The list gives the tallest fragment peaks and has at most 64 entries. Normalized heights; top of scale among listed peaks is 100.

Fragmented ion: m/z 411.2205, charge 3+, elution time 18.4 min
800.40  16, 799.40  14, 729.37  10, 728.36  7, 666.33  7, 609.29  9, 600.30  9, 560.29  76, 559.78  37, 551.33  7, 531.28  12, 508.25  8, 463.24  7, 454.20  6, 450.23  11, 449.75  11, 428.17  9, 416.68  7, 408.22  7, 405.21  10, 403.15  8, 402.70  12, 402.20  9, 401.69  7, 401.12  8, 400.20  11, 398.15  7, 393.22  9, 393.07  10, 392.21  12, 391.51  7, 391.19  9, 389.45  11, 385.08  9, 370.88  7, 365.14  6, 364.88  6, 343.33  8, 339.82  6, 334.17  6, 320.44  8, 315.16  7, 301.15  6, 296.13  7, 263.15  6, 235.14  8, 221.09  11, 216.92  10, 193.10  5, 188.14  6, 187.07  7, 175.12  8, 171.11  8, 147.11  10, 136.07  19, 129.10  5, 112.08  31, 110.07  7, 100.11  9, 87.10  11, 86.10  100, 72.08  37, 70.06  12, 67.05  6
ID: IGYVAQHASASK (near certain, 99%)
Mods: none; Formula: C54H86N16O17; Theoretical neutral mass: 1230.6357 Da; Error: +3.2 ppm; Share of listed intensity explained: 44%; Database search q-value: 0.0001; From protein: Cobalamin import ATP-binding protein BtuD (znuC, I3R776); Protein's organism: Haloferax mediterranei; Residues whose order the peaks leave open: S9-S11
Assignments: [(147.11, "y1"), (392.21, "y4"), (463.24, "y5"), (600.30, "y6"), (728.36, "y7"), (799.40, "y8"), (400.20, "y8^2+"), (449.75, "y9^2+"), (531.28, "y10^2+"), (559.78, "y11^2+"), (334.17, "b3"), (129.10, "y1-H2O"), (391.19, "y8-H2O^2+"), (405.21, "p-H2O^3+"), (193.10, "internal GY-CO"), (221.09, "internal GY"), (296.13, "internal HAS"), (72.08, "Imm-V"), (86.10, "Imm-L/I"), (110.07, "Imm-H"), (136.07, "Imm-Y")]

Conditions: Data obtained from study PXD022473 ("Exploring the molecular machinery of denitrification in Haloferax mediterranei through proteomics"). The origin of the sample is Haloferax mediterranei ATCC 33500. Experimental condition: strain: R-4 (ATCC 33500); material: membrane fraction (detergent micelles); genotype: wild type; treatment: anaerobic with 50 mM nitrate (denitrifying); time: 6 days anaerobic incubation; medium: 20% salt water with 0.5% yeast extract; extract: Triton X-100 solubilised membrane proteins; method: reversed-phase peptide LC, positive ESI QTOF, Auto MS/MS. Proteins were digested with trypsin. Peptide fragmentation: CID.